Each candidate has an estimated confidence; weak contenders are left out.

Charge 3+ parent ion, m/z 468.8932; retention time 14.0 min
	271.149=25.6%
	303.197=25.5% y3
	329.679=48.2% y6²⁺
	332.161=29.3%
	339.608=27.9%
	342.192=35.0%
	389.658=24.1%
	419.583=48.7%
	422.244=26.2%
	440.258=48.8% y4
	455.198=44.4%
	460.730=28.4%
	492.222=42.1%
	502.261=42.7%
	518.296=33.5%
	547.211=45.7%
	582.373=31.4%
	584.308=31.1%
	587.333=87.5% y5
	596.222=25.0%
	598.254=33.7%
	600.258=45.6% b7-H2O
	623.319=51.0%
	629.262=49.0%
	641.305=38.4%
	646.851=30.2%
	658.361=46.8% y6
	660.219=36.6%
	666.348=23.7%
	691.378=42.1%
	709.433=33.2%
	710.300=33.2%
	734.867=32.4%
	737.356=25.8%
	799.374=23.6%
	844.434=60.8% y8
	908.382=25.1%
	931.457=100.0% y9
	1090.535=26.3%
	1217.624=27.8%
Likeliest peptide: SVESASGEAFHVGK - probable, 90%
Theoretical neutral mass: 1403.6681 Da
Matched intensity: 30%
Specificity: one end was not made by the enzyme

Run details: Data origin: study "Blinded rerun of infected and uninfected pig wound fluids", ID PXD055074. Taxon: Sus scrofa domesticus. Experimental condition: material: wound fluid from dressing; time: 24 hours post infection (day 1); extract: endogenous peptides (30 kDa filtrate). Digested with trypsin. Instrument of acquisition: timsTOF HT.